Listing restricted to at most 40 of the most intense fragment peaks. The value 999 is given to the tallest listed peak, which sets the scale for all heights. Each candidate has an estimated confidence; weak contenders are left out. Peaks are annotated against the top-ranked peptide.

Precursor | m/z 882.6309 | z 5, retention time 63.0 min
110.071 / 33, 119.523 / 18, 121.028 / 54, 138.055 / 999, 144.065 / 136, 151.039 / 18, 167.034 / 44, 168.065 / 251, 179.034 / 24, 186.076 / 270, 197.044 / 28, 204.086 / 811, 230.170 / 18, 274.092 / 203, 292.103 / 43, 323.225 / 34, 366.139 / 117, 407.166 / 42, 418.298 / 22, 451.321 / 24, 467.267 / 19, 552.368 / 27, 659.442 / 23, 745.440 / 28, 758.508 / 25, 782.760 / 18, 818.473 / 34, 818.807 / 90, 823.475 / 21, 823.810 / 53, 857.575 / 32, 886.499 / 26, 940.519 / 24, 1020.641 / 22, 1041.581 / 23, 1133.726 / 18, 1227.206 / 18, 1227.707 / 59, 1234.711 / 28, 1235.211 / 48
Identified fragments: nothing assigned
First choice: not identified
Measured neutral mass: 4408.118 Da

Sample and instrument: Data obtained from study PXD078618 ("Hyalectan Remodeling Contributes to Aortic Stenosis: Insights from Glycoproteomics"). The sample is from Homo sapiens. Recorded for this sample: material: aortic valve leaflet; extract: guanidine HCl extract, glycopeptide enriched (HILIC-Z); multiplexed groups: control valve, noncalcified and calcified regions of diseased valve, pooled reference. The peptides result from digestion with trypsin. Data were collected with HCD fragmentation on Orbitrap Ascend.